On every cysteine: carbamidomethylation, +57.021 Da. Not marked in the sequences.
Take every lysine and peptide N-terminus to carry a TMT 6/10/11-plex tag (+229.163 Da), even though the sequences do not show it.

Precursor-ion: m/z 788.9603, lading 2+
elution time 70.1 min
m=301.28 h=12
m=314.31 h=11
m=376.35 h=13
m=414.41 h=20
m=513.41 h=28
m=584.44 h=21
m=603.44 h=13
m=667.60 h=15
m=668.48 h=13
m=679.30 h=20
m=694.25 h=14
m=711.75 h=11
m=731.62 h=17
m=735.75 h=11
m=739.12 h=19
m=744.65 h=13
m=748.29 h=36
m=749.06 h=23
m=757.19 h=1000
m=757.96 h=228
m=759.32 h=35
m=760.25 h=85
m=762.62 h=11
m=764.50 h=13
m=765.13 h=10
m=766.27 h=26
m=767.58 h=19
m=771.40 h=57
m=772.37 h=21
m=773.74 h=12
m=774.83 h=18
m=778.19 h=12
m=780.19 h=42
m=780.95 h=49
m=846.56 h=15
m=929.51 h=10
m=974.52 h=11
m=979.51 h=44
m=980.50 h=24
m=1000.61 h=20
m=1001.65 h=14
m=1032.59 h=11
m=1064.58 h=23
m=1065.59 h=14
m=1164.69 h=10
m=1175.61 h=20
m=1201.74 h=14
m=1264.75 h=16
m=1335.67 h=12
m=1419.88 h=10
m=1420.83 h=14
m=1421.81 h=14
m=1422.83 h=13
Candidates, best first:
1. ALVAM(+15.99)NENLK (0.90)
PTMs: oxidation on M5
Theoretical neutral mass: 1575.9060 Da
Backbone bonds with an ion: 3 of 9
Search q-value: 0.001
Source protein: Coiled-coil domain-containing protein 93 (CCDC93, Q567U6)
Protein positions: 388-397
Precursor neutral mass: 1575.906 Da
Stretches of unproven order: A1-V3, M5-L9
Fragment assignments:
* 376.35 = y1
* 513.41 = b3
* 584.44 = b4
* 780.19 = precursor-H2O++
* 1064.58 = y7
* 1065.59 = y7 13C

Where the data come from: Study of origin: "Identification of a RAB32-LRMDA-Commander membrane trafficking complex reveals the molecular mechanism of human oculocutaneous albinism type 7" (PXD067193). Sample: Homo sapiens. Sample details: material: GFP-trap pulldown from cultured cells; treatment: GFP-trap pull-down; method: TMT 10plex, high-pH fractionated, SPS-MS3, Proteome Discoverer result file. Protease used: trypsin. The method of fragmentation was CID. Fragment m/z values are accurate only to about 0.5.